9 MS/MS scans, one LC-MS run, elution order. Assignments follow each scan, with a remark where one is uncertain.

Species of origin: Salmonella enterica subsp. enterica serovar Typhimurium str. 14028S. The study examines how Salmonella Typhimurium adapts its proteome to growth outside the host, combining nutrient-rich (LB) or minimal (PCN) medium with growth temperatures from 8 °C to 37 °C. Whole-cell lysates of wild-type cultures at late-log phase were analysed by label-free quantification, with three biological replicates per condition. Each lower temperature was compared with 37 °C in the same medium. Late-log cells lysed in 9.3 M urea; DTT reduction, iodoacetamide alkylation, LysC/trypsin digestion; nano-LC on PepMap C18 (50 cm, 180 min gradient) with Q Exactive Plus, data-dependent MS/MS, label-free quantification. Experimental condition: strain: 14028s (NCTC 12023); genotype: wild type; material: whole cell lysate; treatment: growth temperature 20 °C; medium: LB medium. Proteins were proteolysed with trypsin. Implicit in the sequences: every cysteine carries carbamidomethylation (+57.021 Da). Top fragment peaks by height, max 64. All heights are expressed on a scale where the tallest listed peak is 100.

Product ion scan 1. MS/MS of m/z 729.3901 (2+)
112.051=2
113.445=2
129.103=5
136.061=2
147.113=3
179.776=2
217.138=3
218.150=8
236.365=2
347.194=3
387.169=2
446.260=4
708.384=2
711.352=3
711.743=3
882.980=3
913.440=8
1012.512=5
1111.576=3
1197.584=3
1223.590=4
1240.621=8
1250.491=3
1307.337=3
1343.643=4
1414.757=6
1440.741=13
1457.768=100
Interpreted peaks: 147.113 (y1), 218.150 (y2), 347.194 (y3), 446.260 (y4), 913.440 (b8), 1012.512 (b9), 1111.576 (b10), 1240.621 (b11), 129.103 (y1-H2O), 1223.590 (b11-NH3), 1457.768 (p)
Candidates:
* [Carbamyl]-RIQNAGTEVVEAK (confidence 0.30)

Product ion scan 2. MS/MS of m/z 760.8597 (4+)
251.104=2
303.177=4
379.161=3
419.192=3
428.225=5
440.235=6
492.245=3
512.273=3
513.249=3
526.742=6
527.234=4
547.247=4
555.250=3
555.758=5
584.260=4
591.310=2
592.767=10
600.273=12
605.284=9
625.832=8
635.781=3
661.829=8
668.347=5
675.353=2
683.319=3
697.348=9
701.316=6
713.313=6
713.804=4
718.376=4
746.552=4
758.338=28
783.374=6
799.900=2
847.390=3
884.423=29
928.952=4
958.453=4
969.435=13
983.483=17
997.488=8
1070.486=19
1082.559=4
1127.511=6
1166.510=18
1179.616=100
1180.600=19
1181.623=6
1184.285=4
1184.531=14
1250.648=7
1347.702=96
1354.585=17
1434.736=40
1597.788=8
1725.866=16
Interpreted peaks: 303.177 (y2), 440.235 (y3), 668.347 (y5), 783.374 (y6), 884.423 (y7), 983.483 (y8), 492.245 (y8++), 1082.559 (y9), 1179.616 (y10), 1250.648 (y11), 625.832 (y11++), 1347.702 (y12), 1434.736 (y13), 1597.788 (y14), 1725.866 (y16), 928.952 (y17++), 428.225 (b4), 600.273 (b6), 701.316 (b7), 758.338 (b8), 969.435 (b10), 1070.486 (b11), 1127.511 (b12), 1184.531 (b13), 592.767 (b13++), 683.319 (b7-H2O), 419.192 (b9-H2O++), 526.742 (b11-H2O++), 527.234 (b11-NH3++), 555.250 (b12-H2O++), 1166.510 (b13-H2O), 584.260 (b13-NH3++), 1354.585 (b15-H2O), 713.313 (b16-H2O++), 713.804 (b16-NH3++), 251.104 (int YS), 379.161 (int GAYS), 512.273 (int PVVTD)
Candidates:
* RVGN[Deamidated]GDTGPNTGGMGAYSPAPVVTDEVHQR (confidence 0.95)

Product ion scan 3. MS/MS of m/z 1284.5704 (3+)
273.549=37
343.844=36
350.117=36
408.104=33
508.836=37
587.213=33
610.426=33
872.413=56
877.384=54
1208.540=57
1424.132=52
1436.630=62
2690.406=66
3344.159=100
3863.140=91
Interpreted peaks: 877.384 (y8), 1436.630 (y15), 872.413 (b15++)
Candidates:
* VIDHYENPRNVGSFDNNDDNVGSGMVGAPACGDVMK isolated at M+1 (confidence 0.40)
* VIDHYENPRNVGSFDNN[Deamidated]DDNVGSGMVGAPACGDVMK (confidence 0.05)
* VIDHYENPRNVGSFDN[Deamidated]NDDNVGSGMVGAPACGDVMK (confidence 0.05)
Deamidation and a 13C precursor both add about 1 Da.

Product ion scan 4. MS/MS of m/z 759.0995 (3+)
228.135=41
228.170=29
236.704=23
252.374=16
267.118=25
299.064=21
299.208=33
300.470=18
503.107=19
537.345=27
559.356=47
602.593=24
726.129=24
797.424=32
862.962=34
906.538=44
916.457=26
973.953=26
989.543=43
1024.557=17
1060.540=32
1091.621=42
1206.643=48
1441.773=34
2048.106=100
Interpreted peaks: 559.356 (y6), 906.538 (y9), 1091.621 (y12), 1206.643 (y13), 2048.106 (y21), 1024.557 (y21++), 228.170 (b2), 299.208 (b3), 228.135 (int VQ)
Candidates:
* VKAPVIVQFSN[Deamidated]GGASFIAGKGVK (confidence 0.90)

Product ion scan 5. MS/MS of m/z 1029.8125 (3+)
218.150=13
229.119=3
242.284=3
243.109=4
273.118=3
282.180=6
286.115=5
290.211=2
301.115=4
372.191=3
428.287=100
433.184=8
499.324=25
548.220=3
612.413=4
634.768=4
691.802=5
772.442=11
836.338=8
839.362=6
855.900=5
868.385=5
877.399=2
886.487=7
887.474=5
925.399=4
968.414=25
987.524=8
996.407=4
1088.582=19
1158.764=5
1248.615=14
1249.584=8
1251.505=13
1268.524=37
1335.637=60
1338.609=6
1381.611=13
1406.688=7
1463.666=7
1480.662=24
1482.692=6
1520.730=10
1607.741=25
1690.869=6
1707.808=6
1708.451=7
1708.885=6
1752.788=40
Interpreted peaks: 218.150 (y2), 428.287 (y4), 499.324 (y5), 612.413 (y6), 772.442 (y7), 886.487 (y8), 987.524 (y9), 1088.582 (y10), 1248.615 (y11), 1335.637 (y12), 1406.688 (y13), 1520.730 (y14), 1607.741 (y15), 286.115 (b3), 433.184 (b4), 548.220 (b5), 839.362 (b7), 968.414 (b8), 1268.524 (b11), 634.768 (b11++), 1381.611 (b12), 1480.662 (b13), 1752.788 (b16), 1251.505 (b11-NH3), 1463.666 (b13-NH3), 868.385 (b16-NH3++), 229.119 (int DI), 273.118 (int SNA), 282.180 (int LAP), 301.115 (int GQD), 372.191 (int VSNA)
Candidates:
* [Carbamyl]-GANFDKYEGQDIVSNASCTTNCLAPLAK (confidence 0.65)

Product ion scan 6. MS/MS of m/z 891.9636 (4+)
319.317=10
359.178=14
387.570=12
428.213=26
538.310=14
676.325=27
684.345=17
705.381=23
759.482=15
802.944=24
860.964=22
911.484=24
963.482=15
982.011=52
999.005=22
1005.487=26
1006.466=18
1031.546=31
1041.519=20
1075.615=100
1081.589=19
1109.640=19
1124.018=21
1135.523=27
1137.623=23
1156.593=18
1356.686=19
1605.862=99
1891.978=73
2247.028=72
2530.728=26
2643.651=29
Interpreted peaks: 802.944 (y14++), 1891.978 (y17), 982.011 (y18++), 1031.546 (y19++), 1137.623 (y21++), 359.178 (b3)
Candidates:
* NMITGAAQM[Oxidation]DGAILVVAATDGPMPQTREHILLGR isolated at M+1 (confidence 0.55)
* NM[Oxidation]ITGAAQMDGAILVVAATDGPMPQTREHILLGR isolated at M+1 (confidence 0.05)
The doubt is over which residue is modified.

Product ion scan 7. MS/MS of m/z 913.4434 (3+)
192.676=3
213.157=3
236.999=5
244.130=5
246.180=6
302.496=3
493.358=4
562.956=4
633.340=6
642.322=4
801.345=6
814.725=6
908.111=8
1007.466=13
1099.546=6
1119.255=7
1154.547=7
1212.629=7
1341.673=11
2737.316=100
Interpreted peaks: 246.180 (y2), 633.340 (y6), 1007.466 (y9), 1154.547 (y10), 1099.546 (b10), 1212.629 (b11), 1341.673 (b12), 244.130 (int GVS)
Candidates:
* [Carbamyl]-DGVSVAREIELEDKFENMGAQMVK (confidence 0.30)

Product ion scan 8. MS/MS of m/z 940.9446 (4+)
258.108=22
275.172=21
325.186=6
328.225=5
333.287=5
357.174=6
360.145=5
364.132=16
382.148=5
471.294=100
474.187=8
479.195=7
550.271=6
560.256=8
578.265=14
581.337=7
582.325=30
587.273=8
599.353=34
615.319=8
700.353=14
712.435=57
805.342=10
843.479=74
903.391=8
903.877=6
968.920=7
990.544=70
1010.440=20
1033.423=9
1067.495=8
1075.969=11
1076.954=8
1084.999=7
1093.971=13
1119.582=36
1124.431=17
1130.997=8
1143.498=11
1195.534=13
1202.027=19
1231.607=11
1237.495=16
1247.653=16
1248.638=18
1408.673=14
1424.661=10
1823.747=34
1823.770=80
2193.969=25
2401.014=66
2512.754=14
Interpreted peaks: 275.172 (y3), 471.294 (y5), 599.353 (y6), 712.435 (y7), 843.479 (y8), 990.544 (y9), 1119.582 (y10), 1247.653 (y11), 382.148 (b3), 479.195 (b4), 578.265 (b5), 1093.971 (b20++), 1143.498 (b21++), 2401.014 (b22), 582.325 (y6-NH3), 615.319 (y11-H2O++), 364.132 (b3-H2O), 560.256 (b5-H2O), 1033.423 (b9-H2O), 550.271 (a5), 258.108 (int QE), 325.186 (int QPV), 360.145 (int PMM), 474.187 (int PMMN), 587.273 (int PMMNI), 700.353 (int PMMNII)
Candidates:
* YSMPVPMMNIIN[Deamidated]GGEHADNNVDIQEFMIQPVGAK (confidence 0.60)
* YSMPVPMMNIINGGEHADNN[Deamidated]VDIQEFMIQPVGAK (confidence 0.10)
* YSMPVPMMNIINGGEHADN[Deamidated]NVDIQEFMIQPVGAK (confidence 0.10)
* YSMPVPMMN[Deamidated]IINGGEHADNNVDIQEFMIQPVGAK (confidence 0.10)
The doubt is over which residue is modified.

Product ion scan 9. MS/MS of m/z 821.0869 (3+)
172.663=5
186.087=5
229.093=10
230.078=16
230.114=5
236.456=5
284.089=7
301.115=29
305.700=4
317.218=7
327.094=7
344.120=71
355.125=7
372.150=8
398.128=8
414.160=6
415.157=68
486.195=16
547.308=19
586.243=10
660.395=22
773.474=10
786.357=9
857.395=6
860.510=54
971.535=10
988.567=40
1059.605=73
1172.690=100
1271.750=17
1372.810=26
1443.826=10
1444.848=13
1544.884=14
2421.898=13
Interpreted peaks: 317.218 (y3), 547.308 (y5), 660.395 (y6), 773.474 (y7), 860.510 (y8), 988.567 (y9), 1059.605 (y10), 1172.690 (y11), 1271.750 (y12), 1372.810 (y13), 1443.826 (y14), 1544.884 (y15), 229.093 (b2), 344.120 (b3), 415.157 (b4), 486.195 (b5), 971.535 (y9-NH3), 327.094 (b3-NH3), 398.128 (b4-NH3), 230.078 (int ND), 301.115 (int NDA), 372.150 (int NDAA)
Candidates:
* [Carbamyl]-ANDAAGDGTTTATVLAQSIITEGLK (confidence 0.90)